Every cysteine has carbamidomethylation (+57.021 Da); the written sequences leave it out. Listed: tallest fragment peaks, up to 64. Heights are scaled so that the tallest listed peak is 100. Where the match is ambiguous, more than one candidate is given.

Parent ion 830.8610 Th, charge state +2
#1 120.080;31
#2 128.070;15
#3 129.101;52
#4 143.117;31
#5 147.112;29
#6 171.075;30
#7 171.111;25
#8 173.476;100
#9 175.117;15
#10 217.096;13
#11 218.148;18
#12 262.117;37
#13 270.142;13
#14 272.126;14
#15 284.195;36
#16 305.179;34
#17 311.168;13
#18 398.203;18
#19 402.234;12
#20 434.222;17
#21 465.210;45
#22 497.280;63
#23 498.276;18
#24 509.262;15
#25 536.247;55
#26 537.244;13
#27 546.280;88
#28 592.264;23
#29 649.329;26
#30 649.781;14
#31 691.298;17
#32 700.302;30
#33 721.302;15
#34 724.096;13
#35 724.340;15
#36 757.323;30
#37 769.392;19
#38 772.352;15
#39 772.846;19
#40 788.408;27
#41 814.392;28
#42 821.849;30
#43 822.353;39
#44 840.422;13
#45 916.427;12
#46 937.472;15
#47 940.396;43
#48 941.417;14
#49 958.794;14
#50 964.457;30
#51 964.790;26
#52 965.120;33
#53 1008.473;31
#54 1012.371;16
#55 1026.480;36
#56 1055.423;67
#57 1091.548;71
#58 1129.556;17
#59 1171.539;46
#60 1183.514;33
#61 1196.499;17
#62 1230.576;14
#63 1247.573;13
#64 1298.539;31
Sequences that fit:
  FNTDKDCMIACSAK (almost certain)
Elemental formula: C67H109N19O24S3 | Calculated mass: 1659.7055 Da | Matched intensity: 41% | Cleavages seen: 12 of 13 | Protein match: BPTI Kunitz domain-containing-like protein (ROHU_033651, A0A498L9S5) | Location: 67-80 | Observed mass: 1659.707 Da | Order taken from the database: C7-M8
Fragment ions:
#1 120.080;31 (immonium F)
#2 128.070;15 (?)
#3 129.101;52 (y_1-H2O)
#4 143.117;31 (?)
#5 147.112;29 (y_1)
#6 171.075;30 (?)
#7 171.111;25 (?)
#8 173.476;100 (?)
#9 175.117;15 (?)
#10 217.096;13 (?)
#11 218.148;18 (y_2)
#12 262.117;37 (b_2)
#13 270.142;13 (?)
#14 272.126;14 (?)
#15 284.195;36 (?)
#16 305.179;34 (y_3)
#17 311.168;13 (?)
#18 398.203;18 (?)
#19 402.234;12 (?)
#20 434.222;17 (?)
#21 465.210;45 (y_4)
#22 497.280;63 (?)
#23 498.276;18 (?)
#24 509.262;15 (?)
#25 536.247;55 (y_5)
#26 537.244;13 (?)
#27 546.280;88 (?)
#28 592.264;23 (y_10^2)
#29 649.329;26 (y_6)
#30 649.781;14 (y_11^2)
#31 691.298;17 (y_12-H2O^2)
#32 700.302;30 (y_12^2)
#33 721.302;15 (b_6)
#34 724.096;13 (?)
#35 724.340;15 (?)
#36 757.323;30 (y_13^2)
#37 769.392;19 (?)
#38 772.352;15 (?)
#39 772.846;19 (?)
#40 788.408;27 (?)
#41 814.392;28 (?)
#42 821.849;30 (parent-H2O^2)
#43 822.353;39 (parent-H2O^2 M+1)
#44 840.422;13 (?)
#45 916.427;12 (?)
#46 937.472;15 (?)
#47 940.396;43 (y_8)
#48 941.417;14 (?)
#49 958.794;14 (?)
#50 964.457;30 (?)
#51 964.790;26 (?)
#52 965.120;33 (?)
#53 1008.473;31 (?)
#54 1012.371;16 (b_8)
#55 1026.480;36 (?)
#56 1055.423;67 (y_9)
#57 1091.548;71 (?)
#58 1129.556;17 (?)
#59 1171.539;46 (?)
#60 1183.514;33 (y_10)
#61 1196.499;17 (b_10)
#62 1230.576;14 (?)
#63 1247.573;13 (?)
#64 1298.539;31 (y_11)

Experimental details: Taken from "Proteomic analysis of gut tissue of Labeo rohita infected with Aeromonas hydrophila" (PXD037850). Sample from Labeo rohita. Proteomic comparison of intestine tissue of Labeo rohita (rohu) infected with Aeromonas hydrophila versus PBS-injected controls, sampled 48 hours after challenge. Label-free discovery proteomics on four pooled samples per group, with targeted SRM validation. Enzyme: trypsin. Note that the data were acquired on Orbitrap Fusion with HCD fragmentation.